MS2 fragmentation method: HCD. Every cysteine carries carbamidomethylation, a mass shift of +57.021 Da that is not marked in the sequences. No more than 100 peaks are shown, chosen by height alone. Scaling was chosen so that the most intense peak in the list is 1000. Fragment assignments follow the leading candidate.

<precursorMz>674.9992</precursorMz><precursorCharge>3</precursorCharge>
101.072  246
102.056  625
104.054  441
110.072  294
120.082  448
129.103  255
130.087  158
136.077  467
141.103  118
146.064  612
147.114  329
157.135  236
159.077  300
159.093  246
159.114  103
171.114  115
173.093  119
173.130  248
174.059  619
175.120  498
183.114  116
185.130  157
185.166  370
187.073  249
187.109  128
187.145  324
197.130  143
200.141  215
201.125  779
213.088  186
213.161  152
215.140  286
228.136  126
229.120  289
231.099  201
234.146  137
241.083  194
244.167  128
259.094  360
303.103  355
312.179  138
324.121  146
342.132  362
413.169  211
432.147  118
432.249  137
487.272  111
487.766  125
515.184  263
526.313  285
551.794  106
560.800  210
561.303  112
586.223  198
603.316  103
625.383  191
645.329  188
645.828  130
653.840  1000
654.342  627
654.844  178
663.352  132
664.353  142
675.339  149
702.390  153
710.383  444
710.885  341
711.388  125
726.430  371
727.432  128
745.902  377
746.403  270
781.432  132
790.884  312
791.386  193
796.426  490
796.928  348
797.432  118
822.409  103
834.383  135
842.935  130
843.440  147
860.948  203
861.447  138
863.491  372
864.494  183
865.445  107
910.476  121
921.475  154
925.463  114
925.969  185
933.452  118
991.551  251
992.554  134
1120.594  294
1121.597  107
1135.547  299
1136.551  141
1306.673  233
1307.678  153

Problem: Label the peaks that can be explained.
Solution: 175.120 y1+; 312.179 y2+; 526.313 y4+; 625.383 y5+; 726.430 y6+; 863.491 y7+; 432.249 y7++; 991.551 y8+; 1120.594 y9+; 560.800 y9++; 1306.673 y10+; 653.840 y10++; 710.383 y11++; 745.902 y12++; 796.426 y13++; 860.948 y14++; 925.463 y15++; 174.059 b1+; 303.103 b2+; 432.147 b3+; 487.272 y8-H2O++; 487.766 y8-NH3++; 551.794 y9-H2O++; 645.329 y10-NH3++; 515.184 b4-H2O+; 586.223 b5-H2O+; 146.064 a1+; 157.135 internal AI-CO; 173.093 internal TA; 173.130 internal TV-CO; 183.114 internal TV-H2O; 185.130 internal AI; 187.145 internal TL-CO; 197.130 internal TL-H2O; 201.125 internal TV; 213.088 internal ET-H2O; 215.140 internal TL; 231.099 internal ET; 241.083 internal EE-H2O; 259.094 internal EE; 101.072 Q immonium; 102.056 E immonium; 104.054 M immonium; 110.072 H immonium; 159.093 W immonium; 561.303 y9++ M+1; 645.828 y10-NH3++ M+1; 654.342 y10++ M+1; 654.844 y10++ M+2; 710.885 y11++ M+1; 711.388 y11++ M+2; 727.432 y6+ M+1; 746.403 y12++ M+1; 796.928 y13++ M+1; 797.432 y13++ M+2; 861.447 y14++ M+1; 864.494 y7+ M+1; 925.969 y15++ M+1; 992.554 y8+ M+1; 1121.597 y9+ M+1; 1307.678 y10+ M+1

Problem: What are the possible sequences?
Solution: [+42.0106]-MEETAIWEQHTVTLHR (confident)

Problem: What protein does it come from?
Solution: Tight junction protein 1 (TJP1, Q07157), residues 13 to 28.

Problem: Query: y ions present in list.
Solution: y1, y2, y4, y5, y6, y7, y8, y9, y10, y11, y12, y13, y14 and y15.

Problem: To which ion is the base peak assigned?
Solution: m/z 653.840 is due to y10++, that is, the last 10 residues (WEQHTVTLHR), charge 2+.